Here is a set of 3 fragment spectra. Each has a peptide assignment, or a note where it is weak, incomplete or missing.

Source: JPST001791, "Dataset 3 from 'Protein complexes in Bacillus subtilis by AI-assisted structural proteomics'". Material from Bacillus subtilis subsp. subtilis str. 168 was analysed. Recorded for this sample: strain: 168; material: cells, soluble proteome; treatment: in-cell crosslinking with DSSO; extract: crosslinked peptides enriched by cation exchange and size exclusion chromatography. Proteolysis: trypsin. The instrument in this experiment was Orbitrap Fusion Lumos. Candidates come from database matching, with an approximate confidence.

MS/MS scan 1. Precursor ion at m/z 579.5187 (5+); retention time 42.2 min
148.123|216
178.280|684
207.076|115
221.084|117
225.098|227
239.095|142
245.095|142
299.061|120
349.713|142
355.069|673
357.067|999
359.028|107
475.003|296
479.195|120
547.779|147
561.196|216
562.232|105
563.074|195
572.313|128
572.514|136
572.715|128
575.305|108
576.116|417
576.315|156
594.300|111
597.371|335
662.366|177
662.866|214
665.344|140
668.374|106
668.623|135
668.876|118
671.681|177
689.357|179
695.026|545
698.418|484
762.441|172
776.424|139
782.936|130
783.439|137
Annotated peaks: b2+ (225.098), y6++ (349.713), prec-NH3^5 (576.116), prec-NH3^5 iso1 (576.315), y5+ (597.371), b21+++ (695.026), y6+ (698.418)
Top candidate: SHANIGTIGHVDHGKTTLTAAITTVLHK
Reliability: tentative

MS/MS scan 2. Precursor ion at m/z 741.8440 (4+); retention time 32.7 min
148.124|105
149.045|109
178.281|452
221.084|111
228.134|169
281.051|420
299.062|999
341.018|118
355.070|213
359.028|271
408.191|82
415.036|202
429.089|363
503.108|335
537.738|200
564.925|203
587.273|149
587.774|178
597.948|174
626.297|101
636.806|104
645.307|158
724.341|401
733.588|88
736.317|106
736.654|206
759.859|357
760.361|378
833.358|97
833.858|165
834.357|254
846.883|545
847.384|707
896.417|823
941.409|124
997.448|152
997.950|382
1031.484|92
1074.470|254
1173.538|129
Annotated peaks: int GVA (228.134), y3+ (408.191), y16+++ (564.925), y17+++ (597.948), y5+ (626.297), y12++ (645.307), y14++ (724.341), y15++ (759.859), y15++ iso1 (760.361), y16++ (846.883), y16++ iso1 (847.384), y17++ (896.417), y20++ (1031.484), b10+ (1074.470), b11+ (1173.538)
Top candidate: QLSSEQTENGVVC[+71.0371]ASAGNHAQGVAFSC[+71.0371]K
Reliability: fairly confident
Protein: L-threonine dehydratase biosynthetic IlvA (ilvA, P37946)

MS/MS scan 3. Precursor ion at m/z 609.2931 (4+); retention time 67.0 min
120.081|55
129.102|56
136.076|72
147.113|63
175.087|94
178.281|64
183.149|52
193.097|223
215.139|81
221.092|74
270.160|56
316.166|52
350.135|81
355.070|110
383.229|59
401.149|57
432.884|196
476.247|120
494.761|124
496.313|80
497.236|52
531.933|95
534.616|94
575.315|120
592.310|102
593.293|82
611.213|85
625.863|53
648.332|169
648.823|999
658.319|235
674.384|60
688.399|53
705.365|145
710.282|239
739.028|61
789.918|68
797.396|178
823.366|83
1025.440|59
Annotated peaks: y1-H2O+ (129.102), Y immonium (136.076), y1+ (147.113), int GY-CO (193.097), int GY (221.092), int LW[Oxidation] (316.166), int PGMD (401.149), y13+++ (432.884), prec-CH4SO++++ (593.293), b5+ (611.213), y13++ (648.823), y7+ (688.399), y14++ (705.365), b6+ (710.282), y15-H2O++ (797.396), b7+ (823.366), b8+ (1025.440)
Top candidate: M[Oxidation]QGYDVLW[Oxidation]LPGMDHAGIATQAK
Reliability: fairly confident
Mods: oxidation on M1 and oxidation on W8 | Molecular formula: C107H164N28O33S2 | Explained intensity: 57% | Protein: Valine--tRNA ligase (valS, Q05873)